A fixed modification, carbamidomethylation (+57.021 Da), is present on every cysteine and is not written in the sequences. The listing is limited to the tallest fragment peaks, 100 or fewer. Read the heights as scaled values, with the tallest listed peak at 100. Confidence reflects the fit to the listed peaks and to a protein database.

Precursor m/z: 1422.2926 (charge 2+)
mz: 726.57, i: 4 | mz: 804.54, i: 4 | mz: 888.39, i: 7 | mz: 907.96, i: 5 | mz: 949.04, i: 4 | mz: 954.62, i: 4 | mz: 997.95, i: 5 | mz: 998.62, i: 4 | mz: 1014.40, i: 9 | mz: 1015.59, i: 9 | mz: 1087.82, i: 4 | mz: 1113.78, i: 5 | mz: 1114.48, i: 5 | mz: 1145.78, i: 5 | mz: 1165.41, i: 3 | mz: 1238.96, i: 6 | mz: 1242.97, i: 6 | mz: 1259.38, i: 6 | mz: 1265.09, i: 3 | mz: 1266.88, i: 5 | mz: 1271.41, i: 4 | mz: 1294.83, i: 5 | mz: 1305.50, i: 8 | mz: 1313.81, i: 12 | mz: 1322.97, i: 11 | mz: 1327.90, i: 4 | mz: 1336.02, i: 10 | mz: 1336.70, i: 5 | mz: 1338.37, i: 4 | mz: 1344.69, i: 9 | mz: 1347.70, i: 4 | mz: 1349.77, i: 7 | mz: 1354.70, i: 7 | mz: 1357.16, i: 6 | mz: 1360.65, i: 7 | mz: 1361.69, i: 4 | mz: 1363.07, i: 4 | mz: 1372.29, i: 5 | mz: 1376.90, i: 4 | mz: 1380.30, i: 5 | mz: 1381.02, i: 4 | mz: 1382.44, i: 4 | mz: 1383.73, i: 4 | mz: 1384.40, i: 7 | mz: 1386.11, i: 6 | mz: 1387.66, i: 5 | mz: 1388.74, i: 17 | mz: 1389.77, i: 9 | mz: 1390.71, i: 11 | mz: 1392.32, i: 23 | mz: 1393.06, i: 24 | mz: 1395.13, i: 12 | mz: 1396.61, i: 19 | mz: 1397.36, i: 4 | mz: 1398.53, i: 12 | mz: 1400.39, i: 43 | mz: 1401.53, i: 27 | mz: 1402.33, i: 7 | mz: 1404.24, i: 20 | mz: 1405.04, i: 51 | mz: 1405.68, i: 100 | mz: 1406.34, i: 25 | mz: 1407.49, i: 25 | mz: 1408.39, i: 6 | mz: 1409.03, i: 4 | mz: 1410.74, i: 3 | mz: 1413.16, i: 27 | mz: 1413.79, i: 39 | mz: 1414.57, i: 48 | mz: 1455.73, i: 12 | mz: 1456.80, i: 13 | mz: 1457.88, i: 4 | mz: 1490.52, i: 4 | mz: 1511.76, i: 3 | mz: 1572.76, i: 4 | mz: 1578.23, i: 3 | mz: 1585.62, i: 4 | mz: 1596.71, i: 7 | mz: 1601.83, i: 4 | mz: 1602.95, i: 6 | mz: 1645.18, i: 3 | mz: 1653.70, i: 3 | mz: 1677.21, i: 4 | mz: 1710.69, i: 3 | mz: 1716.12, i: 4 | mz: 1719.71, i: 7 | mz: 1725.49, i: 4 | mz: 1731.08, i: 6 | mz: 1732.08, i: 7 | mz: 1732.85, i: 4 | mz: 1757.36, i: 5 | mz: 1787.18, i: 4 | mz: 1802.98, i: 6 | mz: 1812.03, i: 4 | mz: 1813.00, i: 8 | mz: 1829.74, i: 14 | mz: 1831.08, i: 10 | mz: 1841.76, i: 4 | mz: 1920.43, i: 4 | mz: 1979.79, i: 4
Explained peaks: [(888.39, "b8"), (1014.40, "y9"), (1259.38, "b12"), (1336.70, "y12-H2O"), (1354.70, "y12"), (1388.74, "b13"), (1389.77, "b13 13C"), (1413.16, "parent-H2O^2+"), (1455.73, "y13"), (1456.80, "y13 13C"), (1585.62, "b15-NH3"), (1813.00, "b17-NH3"), (1829.74, "b17")]
Possible identities:
- [+42.0106]-ASTVRPSFSLGNETLKVPLALFALNR - high, 90%
Calculated monoisotopic mass: 2842.5705 Da
Mass error: +0.0 ppm
Intensity explained: 14%
Bond coverage: 5 of 25
Protein match: Xaa-Pro dipeptidase (Pepd, Q11136)
Residues: 2-27
Taxon: Mus musculus
Neutral mass: 2842.571 Da
Residues whose order the peaks leave open: A1-F8, S9-N12, L15-V17, P18-R26

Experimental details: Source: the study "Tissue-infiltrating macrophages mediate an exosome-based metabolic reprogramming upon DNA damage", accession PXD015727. In terms of species, the sample is from Mus musculus. Sample conditions: run type: fraction series; material: bone marrow-derived macrophage conditioned medium; medium: serum-free medium; time: 24 hours culture; extract: SDS-PAGE gel slices, in-gel trypsin digest. enzyme=trypsin. Tandem mass spectra were obtained on LTQ Orbitrap. Fragment tolerance: 0.5 m/z.